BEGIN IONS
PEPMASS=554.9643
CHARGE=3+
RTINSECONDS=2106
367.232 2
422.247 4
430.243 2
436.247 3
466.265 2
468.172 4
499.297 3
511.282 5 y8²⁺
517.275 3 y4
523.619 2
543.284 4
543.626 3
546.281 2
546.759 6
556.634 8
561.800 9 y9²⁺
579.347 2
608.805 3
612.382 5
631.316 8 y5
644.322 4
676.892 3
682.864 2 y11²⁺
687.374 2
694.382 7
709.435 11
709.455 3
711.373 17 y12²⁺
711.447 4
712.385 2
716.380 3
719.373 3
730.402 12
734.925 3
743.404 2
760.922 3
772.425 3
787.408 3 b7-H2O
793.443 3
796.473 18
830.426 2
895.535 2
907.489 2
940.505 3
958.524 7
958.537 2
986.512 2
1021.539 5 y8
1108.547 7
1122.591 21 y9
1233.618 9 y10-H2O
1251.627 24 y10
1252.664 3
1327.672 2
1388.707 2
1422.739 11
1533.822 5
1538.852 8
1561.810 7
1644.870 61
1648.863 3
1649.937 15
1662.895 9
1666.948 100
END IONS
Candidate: QLGLETYKVNVNER - very high
Elemental formula: C72H119N21O24
Monoisotopic mass: 1661.8737 Da
Mass error: -1.6 ppm
Intensity explained: 21%
Bonds covered: 7 of 13
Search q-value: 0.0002
Source protein: Amine oxidase [flavin-containing] A (MAOA, P21398)
Precursor neutral mass: 1661.871 Da
Stretches of unproven order: Q1-L2, Y7-V9, V11-R14

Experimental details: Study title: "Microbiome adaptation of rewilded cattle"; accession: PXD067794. The sample comes from Bos taurus. Sample conditions: material: feces; setting: rewilded free-ranging herd, forest and coastal foraging; extract: microbial cell protein, in-gel tryptic digest. Digestion enzyme: trypsin. Instrument | timsTOF Pro.